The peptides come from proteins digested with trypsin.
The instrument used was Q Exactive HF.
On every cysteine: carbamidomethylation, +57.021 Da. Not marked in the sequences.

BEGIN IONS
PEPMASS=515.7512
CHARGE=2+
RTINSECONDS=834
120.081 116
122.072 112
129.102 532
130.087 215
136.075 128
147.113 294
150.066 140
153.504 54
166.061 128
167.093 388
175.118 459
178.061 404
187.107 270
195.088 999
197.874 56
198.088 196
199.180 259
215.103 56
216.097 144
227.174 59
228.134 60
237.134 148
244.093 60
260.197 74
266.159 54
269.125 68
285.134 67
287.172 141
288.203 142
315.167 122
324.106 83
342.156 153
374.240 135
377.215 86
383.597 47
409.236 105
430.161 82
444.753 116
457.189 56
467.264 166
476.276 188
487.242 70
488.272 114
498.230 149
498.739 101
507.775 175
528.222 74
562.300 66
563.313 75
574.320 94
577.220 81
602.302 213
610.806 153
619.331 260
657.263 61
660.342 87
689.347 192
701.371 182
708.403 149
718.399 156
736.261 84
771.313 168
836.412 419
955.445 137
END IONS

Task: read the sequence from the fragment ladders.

The neutral mass of the precursor (m/z 515.7512, 2+) is 1029.488 Da.

y series, C-terminal end first, starting from the mass of water plus a proton (19.018):
y1 147.113: +128.095 = K
y2 260.197: +113.084 = L/I
y3 374.240: +114.043 = N
y5 574.320: +200.080 = tentatively A + E, order unknown
y6 689.347: +115.027 = D
y7 836.412: +147.065 = F
Final y -> MH+: 194.08 = tentatively G + H, order unknown

b ladder as read from the N-terminus, with a proton (1.007) as the base:
b2 195.088: +194.081 = tentatively G + H, order unknown
b3 342.156: +147.068 = F
b 528.222: +186.066 = tentatively W, or A + D, or E + G, order unknown
b 657.263: +129.041 = E
b 771.313: +114.050 = N
The whole peptide (MH+ - H2O) lies 241.17 above the last b ion, matching tentatively K + L/I, order unknown

The complement of y 574.320 lies 71.04 from b 528.222: A

Together the steps give [gap 194.081]FDAENLK, with each open stretch written as its mass. L stands for leucine or isoleucine, which have the same mass.

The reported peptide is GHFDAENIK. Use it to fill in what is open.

194.081 Da is GH, whose residues add up to 194.080.
Its calculated mass is 1029.488 Da, and the precursor gives 1029.488.

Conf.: 99%
Fragment annotation:
  147.11 y1
  260.20 y2
  374.24 y3
  574.32 y5
  689.35 y6
  836.41 y7
  487.24 y8++
  195.09 b2
  342.16 b3
  528.22 b5
  657.26 b6
  771.31 b7
  129.10 y1-H2O
  130.09 y1-NH3
  167.09 a2
  120.08 imm(F)